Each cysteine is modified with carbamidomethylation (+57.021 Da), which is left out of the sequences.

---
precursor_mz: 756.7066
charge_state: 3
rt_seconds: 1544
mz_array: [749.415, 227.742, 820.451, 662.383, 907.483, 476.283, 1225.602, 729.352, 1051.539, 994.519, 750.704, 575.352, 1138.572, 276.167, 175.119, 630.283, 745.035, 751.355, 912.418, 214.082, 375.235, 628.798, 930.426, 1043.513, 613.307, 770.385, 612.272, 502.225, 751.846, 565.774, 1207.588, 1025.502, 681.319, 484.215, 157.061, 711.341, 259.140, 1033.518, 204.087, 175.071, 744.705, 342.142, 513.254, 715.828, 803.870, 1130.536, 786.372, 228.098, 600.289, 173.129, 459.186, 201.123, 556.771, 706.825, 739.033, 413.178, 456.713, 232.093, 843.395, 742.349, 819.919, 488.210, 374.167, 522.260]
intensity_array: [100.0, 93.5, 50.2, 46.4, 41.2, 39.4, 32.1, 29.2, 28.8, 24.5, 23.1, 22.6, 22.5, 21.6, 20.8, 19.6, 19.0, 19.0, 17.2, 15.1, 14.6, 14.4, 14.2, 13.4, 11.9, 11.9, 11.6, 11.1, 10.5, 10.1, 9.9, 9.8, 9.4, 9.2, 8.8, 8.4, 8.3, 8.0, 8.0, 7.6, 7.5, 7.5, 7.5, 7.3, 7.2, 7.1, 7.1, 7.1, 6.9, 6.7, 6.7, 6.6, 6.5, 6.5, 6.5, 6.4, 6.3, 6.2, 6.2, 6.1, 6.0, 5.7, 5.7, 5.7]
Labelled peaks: 175.119 = y1 +R; 276.167 = y2 +T; 375.235 = y3 +V; 476.283 = y4 +T; 575.352 = y5 +V; 662.383 = y6 +S; 749.415 = y7 +S; 820.451 = y8 +A; 907.483 = y9 +S; 994.519 = y10 +S; 1051.539 = y11 +G; 1138.572 = y12 +S; 1225.602 = y13 +S; 613.307 = y13^2+; 770.385 = y17^2+; 819.919 = y18^2+ +V; 374.167 = b5; 502.225 = b7 +GA; 630.283 = b8 +Q; 729.352 = b9 +V; 786.372 = b10 +G; 843.395 = b11 +G; 930.426 = b12 +S; 1043.513 = b13 +I; 1130.536 = b14 +S; 259.140 = y2-NH3; 1033.518 = y11-H2O; 1207.588 = y13-H2O; 413.178 = b6-H2O; 484.215 = b7-H2O; 612.272 = b8-H2O; 711.341 = b9-H2O; 912.418 = b12-H2O; 1025.502 = b13-H2O; 750.704 = p-H2O^3+; 157.061 = int(SS-H2O); 173.129 = int(SI-CO); 175.071 = int(SS); 201.123 = int(SI); 214.082 = int(SGS-H2O); 232.093 = int(SGS)
Best match: AASGSGAQVGGSISSGSSASSVTVTR
Reliability: 99%
Elemental formula: C89H154N30O39 | Mass error: -0.4 ppm | Share of listed intensity explained: 73% | Neutral mass: 2267.098 Da

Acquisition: Digestion: trypsin. Ions fragmented via HCD.